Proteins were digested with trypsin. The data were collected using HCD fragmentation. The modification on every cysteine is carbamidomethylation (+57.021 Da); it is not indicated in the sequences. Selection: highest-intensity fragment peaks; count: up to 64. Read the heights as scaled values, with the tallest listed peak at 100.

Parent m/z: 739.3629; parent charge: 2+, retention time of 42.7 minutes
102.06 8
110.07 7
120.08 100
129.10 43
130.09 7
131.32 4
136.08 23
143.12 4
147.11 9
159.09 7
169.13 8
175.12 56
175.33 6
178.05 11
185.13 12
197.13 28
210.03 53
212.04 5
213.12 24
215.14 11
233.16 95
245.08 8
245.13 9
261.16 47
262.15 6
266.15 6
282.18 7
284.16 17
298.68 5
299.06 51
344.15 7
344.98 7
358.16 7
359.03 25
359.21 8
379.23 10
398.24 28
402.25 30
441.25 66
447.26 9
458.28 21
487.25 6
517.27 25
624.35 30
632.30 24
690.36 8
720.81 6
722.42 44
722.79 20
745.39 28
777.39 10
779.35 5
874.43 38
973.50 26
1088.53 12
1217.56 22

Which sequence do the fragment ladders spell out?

For precursor m/z 739.3629 and charge 2+: neutral mass 1476.711 Da.

Start at 19.018 (water plus a proton) and follow the y series from the C-terminus:
y1 175.12: +156.10 = R
y3 402.25: +227.13 = possibly A + R, or L/I + N, or Q + V (order not shown)
y4 517.27: +115.02 = D
y5 632.30: +115.03 = D
y6 745.39: +113.09 = L/I
y7 874.43: +129.04 = E
y8 973.50: +99.07 = V
y9 1088.53: +115.03 = D
y10 1217.56: +129.03 = E
From the end of the y ladder to the whole peptide (MH+): 260.16 = possibly F + L/I (order not shown)

What the steps support is {260.16}EDVELDD{227.13}R; they leave the rest open. I and L are not distinguished.

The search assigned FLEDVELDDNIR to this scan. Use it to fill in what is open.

- FL: calculated 260.152, observed 260.16
- NI: calculated 227.127, observed 227.13
Total: 1476.710 Da calculated, 1476.711 Da from the precursor.

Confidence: confident
Fragment annotation:
y(1): 175.12
y(3): 402.25
y(4): 517.27
y(5): 632.30
y(6): 745.39
y(7): 874.43
y(8): 973.50
y(8)²⁺: 487.25
y(9): 1088.53
y(10): 1217.56
b(2): 261.16
a(2): 233.16
ED internal: 245.08
LED internal: 358.16
Imm-E: 102.06
Imm-F: 120.08